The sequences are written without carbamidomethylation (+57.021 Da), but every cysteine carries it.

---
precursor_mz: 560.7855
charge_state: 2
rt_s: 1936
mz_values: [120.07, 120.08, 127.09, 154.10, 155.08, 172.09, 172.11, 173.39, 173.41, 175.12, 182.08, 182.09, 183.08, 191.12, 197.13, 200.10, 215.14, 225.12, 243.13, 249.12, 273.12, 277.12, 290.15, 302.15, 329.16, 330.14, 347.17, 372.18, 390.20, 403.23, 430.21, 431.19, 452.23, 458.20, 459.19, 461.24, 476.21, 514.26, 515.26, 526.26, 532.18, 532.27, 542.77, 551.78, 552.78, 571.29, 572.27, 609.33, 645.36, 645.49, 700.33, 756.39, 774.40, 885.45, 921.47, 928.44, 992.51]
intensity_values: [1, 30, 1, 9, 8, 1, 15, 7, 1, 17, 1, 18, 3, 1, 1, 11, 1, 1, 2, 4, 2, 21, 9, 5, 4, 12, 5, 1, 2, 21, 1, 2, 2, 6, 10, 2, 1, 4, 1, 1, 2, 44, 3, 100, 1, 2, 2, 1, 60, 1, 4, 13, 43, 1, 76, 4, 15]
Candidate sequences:
1. QAFELEIDR | 99%
PTMs: none; Chemical formula: C49H77N13O17; Precursor mass error: +0.4 ppm; Intensity explained: 92%; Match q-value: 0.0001; Stretches of unproven order: none
Identified fragments:
m/z 120.08: imm. F
m/z 172.11: a2
m/z 175.12: y1
m/z 182.09: b2-18
m/z 183.08: b2-17
m/z 200.10: b2
m/z 215.14: int. EL-28
m/z 225.12: int. EL-18
m/z 243.13: int. EL
m/z 249.12: int. FE-28
m/z 273.12: y2-17
m/z 277.12: int. FE
m/z 290.15: y2
m/z 329.16: b3-18
m/z 330.14: b3-17
m/z 347.17: b3
m/z 372.18: int. ELE
m/z 390.20: int. FEL
m/z 403.23: y3
m/z 452.23: y7-18^2
m/z 458.20: b4-18
m/z 459.19: b4-17
m/z 461.24: y7^2
m/z 476.21: b4
m/z 514.26: y4-18
m/z 532.27: y4
m/z 551.78: p-18^2
m/z 571.29: b5-18
m/z 572.27: b5-17
m/z 645.36: y5
m/z 700.33: b6-18
m/z 756.39: y6-18
m/z 774.40: y6
m/z 921.47: y7
m/z 928.44: b8-18
m/z 992.51: y8

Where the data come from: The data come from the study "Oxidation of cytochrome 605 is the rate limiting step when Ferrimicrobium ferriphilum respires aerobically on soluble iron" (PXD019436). The analysed material came from Ferrimicrobium acidiphilum DSM 19497. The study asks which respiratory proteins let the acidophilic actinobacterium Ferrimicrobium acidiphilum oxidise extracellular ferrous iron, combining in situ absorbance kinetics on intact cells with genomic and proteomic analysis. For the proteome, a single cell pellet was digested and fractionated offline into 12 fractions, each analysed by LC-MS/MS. The sample: run type: fraction series; strain: DSM 19497; material: cells; fraction: basic reverse phase fraction 05. The proteins had been digested by trypsin. Data were collected with HCD fragmentation on Orbitrap Fusion.